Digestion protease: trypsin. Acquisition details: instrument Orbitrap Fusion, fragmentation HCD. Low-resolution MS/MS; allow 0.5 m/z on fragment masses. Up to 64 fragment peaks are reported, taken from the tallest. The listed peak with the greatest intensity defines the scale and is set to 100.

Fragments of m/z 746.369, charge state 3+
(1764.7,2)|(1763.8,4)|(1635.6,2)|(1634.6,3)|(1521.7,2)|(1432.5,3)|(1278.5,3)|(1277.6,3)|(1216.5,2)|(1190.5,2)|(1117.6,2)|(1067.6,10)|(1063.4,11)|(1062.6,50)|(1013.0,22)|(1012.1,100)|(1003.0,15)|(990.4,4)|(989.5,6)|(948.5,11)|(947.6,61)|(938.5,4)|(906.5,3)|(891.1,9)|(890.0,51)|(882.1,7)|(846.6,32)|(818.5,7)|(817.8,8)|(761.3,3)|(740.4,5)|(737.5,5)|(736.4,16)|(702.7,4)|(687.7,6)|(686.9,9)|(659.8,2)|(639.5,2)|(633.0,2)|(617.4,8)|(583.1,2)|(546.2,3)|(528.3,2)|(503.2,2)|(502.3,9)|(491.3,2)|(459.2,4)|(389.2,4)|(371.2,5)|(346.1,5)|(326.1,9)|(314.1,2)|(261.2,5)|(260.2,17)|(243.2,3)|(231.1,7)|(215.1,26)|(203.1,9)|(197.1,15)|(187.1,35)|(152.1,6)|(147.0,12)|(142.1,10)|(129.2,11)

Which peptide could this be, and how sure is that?
1) LTEDSGYVRVQGEADDLEIK	99%

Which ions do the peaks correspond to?
129.2 [y1-H2O] | 147.0 [y1] | 187.1 [a2] | 197.1 [b2-H2O] | 215.1 [b2] | 243.2 [y2-NH3] | 260.2 [y2] | 326.1 [b3-H2O] | 371.2 [y3-H2O] | 389.2 [y3] | 459.2 [b4] | 491.3 [y13^3+] | 502.3 [y4] | 503.2 [y4 iso1] | 528.3 [b5-H2O] | 546.2 [b5] | 617.4 [y5] | 686.9 [y12^2+] | 736.4 [y13^2+] | 740.4 [p-H2O^3+] | 817.8 [y14^2+] | 846.6 [y15^2+] | 890.0 [y16^2+] | 938.5 [y17-H2O^2+] | 947.6 [y17^2+] | 1003.0 [y18-H2O^2+] | 1012.1 [y18^2+] | 1062.6 [y19^2+] | 1117.6 [y10] | 1216.5 [y11]

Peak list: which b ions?
b2, b4 and b5.

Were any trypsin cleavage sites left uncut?
n = 1; after R9.

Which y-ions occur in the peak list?
y1, y2, y3, y4, y5, y10, y11, y12, y13, y14, y15, y16, y17, y18 and y19.

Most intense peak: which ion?
The ion at m/z 1012.1 is y18^2+, corresponding to the last 18 residues (EDSGYVRVQGEADDLEIK), charge 2+.